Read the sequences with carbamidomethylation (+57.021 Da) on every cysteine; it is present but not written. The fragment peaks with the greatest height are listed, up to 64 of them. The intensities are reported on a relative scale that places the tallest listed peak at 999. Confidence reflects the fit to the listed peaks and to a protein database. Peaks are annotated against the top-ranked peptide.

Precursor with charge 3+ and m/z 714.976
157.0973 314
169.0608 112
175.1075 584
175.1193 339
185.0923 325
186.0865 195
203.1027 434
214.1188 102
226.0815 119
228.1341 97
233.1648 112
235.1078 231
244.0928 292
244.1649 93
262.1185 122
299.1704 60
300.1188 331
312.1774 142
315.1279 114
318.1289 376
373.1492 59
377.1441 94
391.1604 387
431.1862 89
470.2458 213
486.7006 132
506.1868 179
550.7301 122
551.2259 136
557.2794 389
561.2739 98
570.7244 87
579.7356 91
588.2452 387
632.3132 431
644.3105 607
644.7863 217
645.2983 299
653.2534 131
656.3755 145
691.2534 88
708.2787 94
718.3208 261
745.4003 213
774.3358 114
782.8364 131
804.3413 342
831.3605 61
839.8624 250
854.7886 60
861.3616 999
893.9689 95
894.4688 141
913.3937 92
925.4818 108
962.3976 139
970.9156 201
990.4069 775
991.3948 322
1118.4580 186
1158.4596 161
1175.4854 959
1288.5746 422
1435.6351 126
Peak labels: 175.1193 y1 | 312.1774 y2 | 470.2458 y4 | 557.2794 y5 | 644.3105 y6 | 804.3413 y7 | 861.3616 y8 | 431.1862 y8(2+) | 990.4069 y9 | 1118.4580 y10 | 1175.4854 y11 | 588.2452 y11(2+) | 1288.5746 y12 | 644.7863 y12(2+) | 1435.6351 y13 | 718.3208 y13(2+) | 782.8364 y14(2+) | 839.8624 y15(2+) | 913.3937 y16(2+) | 970.9156 y17(2+) | 203.1027 b2 | 318.1289 b3 | 708.2787 b6 | 486.7006 y9-H2O(2+) | 550.7301 y10-H2O(2+) | 551.2259 y10-NH3(2+) | 1158.4596 y11-NH3 | 579.7356 y11-NH3(2+) | 774.3358 y14-NH3(2+) | 831.3605 y15-NH3(2+) | 962.3976 y17-NH3(2+) | 185.0923 b2-H2O | 300.1188 b3-H2O | 691.2534 b6-NH3 | 175.1075 a2 | 186.0865 GQ internal | 226.0815 NE-H2O internal | 244.0928 NE internal | 262.1185 FN internal | 299.1704 LGQ internal | 315.1279 GQE internal | 373.1492 FNE-H2O internal | 377.1441 DFN internal | 391.1604 FNE internal | 506.1868 DFNE internal
Putative peptide: TTDFNEFLGQEGCSSGTHR
Probability: 99%
Modifications: only the fixed ones
Chemical formula: C88H131N27O34S
Theoretical neutral mass: 2141.9072 Da
Share of listed intensity explained: 79%
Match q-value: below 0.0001
Protein match: Cysteine and histidine-rich domain-containing protein 1 (NEMVEDRAFT_v1g102256, A7S2K5)
Protein's organism: Nematostella vectensis

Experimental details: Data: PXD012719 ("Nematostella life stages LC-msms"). The biological source of the sample is Nematostella vectensis. Proteins were proteolysed with trypsin. Instrument: Q Exactive (fragmentation by HCD).